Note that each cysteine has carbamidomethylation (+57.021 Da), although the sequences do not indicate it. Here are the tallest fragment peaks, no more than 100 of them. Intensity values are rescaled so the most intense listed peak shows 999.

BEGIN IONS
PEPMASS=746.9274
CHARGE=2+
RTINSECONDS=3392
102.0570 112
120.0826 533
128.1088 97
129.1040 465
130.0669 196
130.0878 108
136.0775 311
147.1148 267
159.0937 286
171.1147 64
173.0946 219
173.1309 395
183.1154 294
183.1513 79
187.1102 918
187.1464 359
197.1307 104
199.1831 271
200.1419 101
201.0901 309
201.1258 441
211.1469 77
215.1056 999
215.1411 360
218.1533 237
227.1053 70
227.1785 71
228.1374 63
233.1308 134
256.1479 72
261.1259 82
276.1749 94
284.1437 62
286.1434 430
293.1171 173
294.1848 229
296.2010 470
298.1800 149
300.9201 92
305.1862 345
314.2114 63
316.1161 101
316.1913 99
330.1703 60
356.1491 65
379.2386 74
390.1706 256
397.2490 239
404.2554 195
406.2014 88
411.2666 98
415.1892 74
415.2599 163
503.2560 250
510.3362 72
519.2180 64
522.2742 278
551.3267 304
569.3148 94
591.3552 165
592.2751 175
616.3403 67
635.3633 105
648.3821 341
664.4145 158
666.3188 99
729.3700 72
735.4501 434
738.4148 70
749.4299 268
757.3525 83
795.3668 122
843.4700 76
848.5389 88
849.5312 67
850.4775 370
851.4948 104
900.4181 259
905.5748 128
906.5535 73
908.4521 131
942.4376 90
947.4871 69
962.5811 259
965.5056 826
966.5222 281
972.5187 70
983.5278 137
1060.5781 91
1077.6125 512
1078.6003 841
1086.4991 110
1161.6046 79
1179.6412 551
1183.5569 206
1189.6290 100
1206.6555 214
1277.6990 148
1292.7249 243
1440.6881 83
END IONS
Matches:
- VTITLDTTGPSLFK [uncertain]
- VTLTLDTTGPSLFK [uncertain]
Mass alone cannot separate the I and L versions.
Precursor neutral mass: 1491.840 Da
Marked peaks under the best match: y(1) (147.1148), y(2) (294.1848), y(5) (591.3552), y(6) (648.3821), y(7) (749.4299), y(8) (850.4775), y(9) (965.5056), y(10) (1078.6003), y(11) (1179.6412), y(12) (1292.7249), b(2) (201.1258), b(3) (314.2114), b(4) (415.2599), y(1)-H2O (129.1040), y(1)-NH3 (130.0878), y(2)-H2O (276.1749), y(9)-H2O (947.4871), y(10)-H2O (1060.5781), b(2)-H2O (183.1154), b(3)-H2O (296.2010), b(4)-H2O (397.2490), b(5)-H2O (510.3362), a(2) (173.1309), precursor-NH3²⁺ (738.4148), internal PSL (298.1800), internal TIT (316.1913), internal TLD (330.1703), imm F (120.0826)

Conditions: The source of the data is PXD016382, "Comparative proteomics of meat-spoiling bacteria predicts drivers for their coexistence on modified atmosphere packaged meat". Experimental condition: material: bacterial cells; medium: meat simulation medium; time: exponential growth phase. The sample was digested using trypsin. Note that the data were acquired on Q Exactive HF-X with HCD fragmentation.